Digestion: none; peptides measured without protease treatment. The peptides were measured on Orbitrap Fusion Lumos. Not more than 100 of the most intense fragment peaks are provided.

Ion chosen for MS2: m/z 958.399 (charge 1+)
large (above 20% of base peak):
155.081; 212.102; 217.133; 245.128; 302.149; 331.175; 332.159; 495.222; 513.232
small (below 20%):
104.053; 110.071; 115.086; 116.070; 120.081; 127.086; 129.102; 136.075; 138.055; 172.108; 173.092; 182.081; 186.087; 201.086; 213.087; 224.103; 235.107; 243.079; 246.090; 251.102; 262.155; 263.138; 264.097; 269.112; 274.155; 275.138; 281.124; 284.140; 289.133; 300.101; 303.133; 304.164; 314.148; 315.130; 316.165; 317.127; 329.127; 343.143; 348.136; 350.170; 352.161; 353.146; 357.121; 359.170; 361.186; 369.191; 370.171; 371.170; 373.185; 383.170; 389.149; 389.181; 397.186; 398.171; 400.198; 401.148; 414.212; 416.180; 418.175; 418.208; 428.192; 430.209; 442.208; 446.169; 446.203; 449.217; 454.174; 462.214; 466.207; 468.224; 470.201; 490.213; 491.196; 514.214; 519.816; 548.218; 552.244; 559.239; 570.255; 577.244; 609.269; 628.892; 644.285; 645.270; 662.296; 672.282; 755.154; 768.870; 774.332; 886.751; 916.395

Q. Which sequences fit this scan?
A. AEMGGPFSY (99%)

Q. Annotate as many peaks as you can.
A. 182.081 y1; 269.112 y2; 416.180 y3; 513.232 y4; 570.255 y5; 201.086 b2; 389.149 b4; 446.169 b5; 251.102 y2-H2O; 398.171 y3-H2O; 495.222 y4-H2O; 552.244 y5-H2O; 609.269 y6-H2O; 672.282 b7-H2O; 173.092 a2; 418.175 a5; 104.053 immonium M; 120.081 immonium F; 136.075 immonium Y

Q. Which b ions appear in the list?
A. b2, b4 and b5.

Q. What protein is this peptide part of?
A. Transmembrane protein 106C (TMEM106C, Q9BVX2), residues 191 to 199.

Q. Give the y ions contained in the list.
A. y1, y2, y3, y4 and y5.

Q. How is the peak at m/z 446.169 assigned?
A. That peak, m/z 446.169, is b5: the first 5 residues (AEMGG), charge 1+.